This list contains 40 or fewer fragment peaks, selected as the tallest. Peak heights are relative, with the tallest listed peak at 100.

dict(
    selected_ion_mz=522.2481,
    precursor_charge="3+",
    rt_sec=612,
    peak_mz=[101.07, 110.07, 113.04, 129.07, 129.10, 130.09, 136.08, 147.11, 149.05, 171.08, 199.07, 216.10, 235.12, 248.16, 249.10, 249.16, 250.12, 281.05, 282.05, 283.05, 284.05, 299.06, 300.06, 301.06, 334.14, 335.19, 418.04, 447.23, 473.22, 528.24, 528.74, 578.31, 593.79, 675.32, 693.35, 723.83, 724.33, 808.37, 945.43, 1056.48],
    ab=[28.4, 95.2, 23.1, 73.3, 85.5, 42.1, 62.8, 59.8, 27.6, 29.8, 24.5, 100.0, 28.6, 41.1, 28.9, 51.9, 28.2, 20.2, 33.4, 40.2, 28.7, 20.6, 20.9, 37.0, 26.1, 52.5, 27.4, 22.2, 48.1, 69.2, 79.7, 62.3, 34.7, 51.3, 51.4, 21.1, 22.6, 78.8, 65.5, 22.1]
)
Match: TNYIQHDN(deam)GSVSTK
Assignment confidence: confident, 99%
Modifications: deamidation on N8; Calculated mass: 1563.7165 Da; Precursor mass error: +3.8 ppm; Backbone bonds with an ion: 9 of 13; From protein: Mitochondrial chaperone BCS1 (BCS1, P32839); Observed mass: 1563.722 Da; Order not shown by the fragments: T1-N2, I4-Q5, G9-V11
Peaks accounted for: {"immonium Q": 101.07, "immonium H": 110.07, "y1-H2O": 129.10, "y1-NH3": 130.09, "immonium Y": 136.08, "y1": 147.11, "b2-NH3": 199.07, "b2": 216.10, "y2": 248.16, "y3": 335.19, "y9 2+": 473.22, "y10-H2O 2+": 528.24, "y10-NH3 2+": 528.74, "y6": 578.31, "y11 2+": 593.79, "y12 2+": 675.32, "y7": 693.35, "y13-NH3 2+": 723.83, "y13-NH3 2+ M+1": 724.33, "y8": 808.37, "y9": 945.43}

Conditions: The sample analysed here came from Saccharomyces cerevisiae. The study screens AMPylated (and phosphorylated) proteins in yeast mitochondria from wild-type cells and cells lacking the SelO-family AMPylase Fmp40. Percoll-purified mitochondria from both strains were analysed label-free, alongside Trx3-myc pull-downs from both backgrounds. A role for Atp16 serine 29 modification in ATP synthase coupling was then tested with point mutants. Sample details: material: mitochondria; genotype: wild type; method: Orbitrap Exploris 480, DDA positive mode. Proteolysis: trypsin. Tandem mass spectra were obtained by HCD.